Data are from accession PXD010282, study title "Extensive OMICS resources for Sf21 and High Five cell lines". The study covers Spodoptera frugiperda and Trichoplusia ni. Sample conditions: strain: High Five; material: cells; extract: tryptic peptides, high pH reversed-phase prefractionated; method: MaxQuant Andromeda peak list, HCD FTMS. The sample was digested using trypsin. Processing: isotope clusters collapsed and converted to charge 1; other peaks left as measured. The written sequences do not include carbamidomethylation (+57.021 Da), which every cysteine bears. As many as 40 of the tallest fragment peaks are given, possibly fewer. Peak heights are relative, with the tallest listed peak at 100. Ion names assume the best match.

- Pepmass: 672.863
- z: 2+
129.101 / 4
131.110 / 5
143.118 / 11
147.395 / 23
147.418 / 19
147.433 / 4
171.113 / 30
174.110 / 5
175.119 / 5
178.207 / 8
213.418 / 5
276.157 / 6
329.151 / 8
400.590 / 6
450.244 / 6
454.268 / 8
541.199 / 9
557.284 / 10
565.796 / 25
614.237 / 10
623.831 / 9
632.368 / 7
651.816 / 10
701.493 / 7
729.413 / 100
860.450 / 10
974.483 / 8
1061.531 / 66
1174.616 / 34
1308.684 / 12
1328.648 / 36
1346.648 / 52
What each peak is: 276.157 y2 +EK; 632.368 y5 +VKE; 729.413 y6 +P; 860.450 y7 +M; 974.483 y8 +N; 1061.531 y9 +S; 1174.616 y10 +L; 171.113 b2 +VA; 129.101 y1-H2O; 143.118 a2; 454.268 int(PVKE)
Proposed sequence: VALSNMPVKEEK
Confidence: 99%
Alternative assignments: none in contention
Molecular formula: C58H101N15O19S | Monoisotopic mass: 1343.7119 Da | Share of listed intensity explained: 51% | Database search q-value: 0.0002 | Observed mass: 1343.711 Da